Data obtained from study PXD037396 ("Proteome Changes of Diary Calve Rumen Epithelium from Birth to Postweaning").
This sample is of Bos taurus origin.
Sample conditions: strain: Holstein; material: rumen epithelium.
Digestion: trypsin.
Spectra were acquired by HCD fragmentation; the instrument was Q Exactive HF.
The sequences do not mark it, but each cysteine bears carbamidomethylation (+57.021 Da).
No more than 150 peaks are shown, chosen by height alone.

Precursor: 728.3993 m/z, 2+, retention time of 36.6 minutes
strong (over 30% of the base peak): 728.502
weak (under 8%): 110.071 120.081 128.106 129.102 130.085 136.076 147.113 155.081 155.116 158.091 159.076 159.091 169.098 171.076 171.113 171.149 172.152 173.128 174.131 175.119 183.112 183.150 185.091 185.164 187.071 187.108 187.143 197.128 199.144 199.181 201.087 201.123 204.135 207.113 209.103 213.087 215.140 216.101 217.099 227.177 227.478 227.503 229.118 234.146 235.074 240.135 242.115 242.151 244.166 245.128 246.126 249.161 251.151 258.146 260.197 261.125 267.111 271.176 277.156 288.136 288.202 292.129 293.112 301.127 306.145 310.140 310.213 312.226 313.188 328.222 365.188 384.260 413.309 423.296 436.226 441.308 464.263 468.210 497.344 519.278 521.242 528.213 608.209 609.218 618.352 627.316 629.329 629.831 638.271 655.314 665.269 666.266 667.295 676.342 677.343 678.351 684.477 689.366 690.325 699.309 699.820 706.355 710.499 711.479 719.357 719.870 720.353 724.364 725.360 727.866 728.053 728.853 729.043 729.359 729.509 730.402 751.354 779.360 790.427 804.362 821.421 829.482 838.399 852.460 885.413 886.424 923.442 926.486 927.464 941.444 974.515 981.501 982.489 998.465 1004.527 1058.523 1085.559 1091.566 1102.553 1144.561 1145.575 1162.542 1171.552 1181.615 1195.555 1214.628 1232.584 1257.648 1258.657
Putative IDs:
  VVIYEKPFFEGK, probability 0.99
Modifications: none
Formula: C72H106N14O18
Explained intensity: 11%
Bonds covered: 8 of 11
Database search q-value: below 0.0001
Protein: Crystallin beta-gamma domain containing 1 (CRYBG1, A0A3Q1MCW7)
Species: Bos taurus
Order not shown by the fragments: F8-E10
Annotated peaks: y1 +K (147.113), y2 +G (204.135), y5 +FFE (627.316), y6 +P (724.364), y7 +K (852.460), y8 +E (981.501), y9 +Y (1144.561), y10 +I (1257.648), y10++ (629.329), b2 +VV (199.144), b3 +I (312.226), b7 (829.482), y1-H2O (129.102), y1-NH3 (130.085), y2-NH3 (187.108), y6-H2O (706.355), a2 (171.149), int. PFFE (521.242), imm(F) (120.081), imm(Y) (136.076), a2 iso1 (172.152), y10++ iso1 (629.831), y10 iso1 (1258.657)